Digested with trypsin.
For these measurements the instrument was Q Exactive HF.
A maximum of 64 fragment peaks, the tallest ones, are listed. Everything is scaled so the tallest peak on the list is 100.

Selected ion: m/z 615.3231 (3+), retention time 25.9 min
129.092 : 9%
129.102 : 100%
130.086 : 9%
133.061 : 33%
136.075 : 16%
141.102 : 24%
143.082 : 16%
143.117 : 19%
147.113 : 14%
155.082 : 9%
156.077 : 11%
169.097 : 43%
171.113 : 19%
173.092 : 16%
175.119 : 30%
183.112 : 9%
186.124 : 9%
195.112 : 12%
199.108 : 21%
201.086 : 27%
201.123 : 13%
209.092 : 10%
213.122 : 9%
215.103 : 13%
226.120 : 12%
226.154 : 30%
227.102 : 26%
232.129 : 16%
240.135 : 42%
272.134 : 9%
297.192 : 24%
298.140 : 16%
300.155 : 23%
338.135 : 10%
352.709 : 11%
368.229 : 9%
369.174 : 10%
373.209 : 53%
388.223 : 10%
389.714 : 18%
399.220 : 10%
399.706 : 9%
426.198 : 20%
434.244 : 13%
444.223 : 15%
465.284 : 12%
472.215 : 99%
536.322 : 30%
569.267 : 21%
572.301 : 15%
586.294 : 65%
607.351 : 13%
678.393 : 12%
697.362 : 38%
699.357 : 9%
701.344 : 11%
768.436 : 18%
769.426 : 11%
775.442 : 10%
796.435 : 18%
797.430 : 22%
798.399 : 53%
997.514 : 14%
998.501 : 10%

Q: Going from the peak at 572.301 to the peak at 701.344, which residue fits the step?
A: The gap amounts to 129.043; the matching residue is glutamate (E) at residue mass 129.043.

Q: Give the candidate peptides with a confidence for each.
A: AAPAKPAAPAAEPEAQPEK [99%]

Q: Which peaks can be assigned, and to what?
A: {"y1+": 147.113, "y3+": 373.209, "y5+": 572.301, "y6+": 701.344, "y7+": 798.399, "y7++": 399.706, "b2+": 143.082, "b3+": 240.135, "b6+": 536.322, "b7+": 607.351, "b8+": 678.393, "b9+": 775.442, "b9++": 388.223, "y1-H2O+": 129.102, "y1-NH3+": 130.086, "internal PAK": 297.192, "internal AEP": 298.140, "internal APAK": 368.229, "internal PAAE": 369.174, "internal PEAQ": 426.198, "internal PAKPA": 465.284}

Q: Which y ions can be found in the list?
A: y1, y3, y5, y6 and y7.

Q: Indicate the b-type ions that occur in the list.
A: b2, b3, b6, b7, b8 and b9.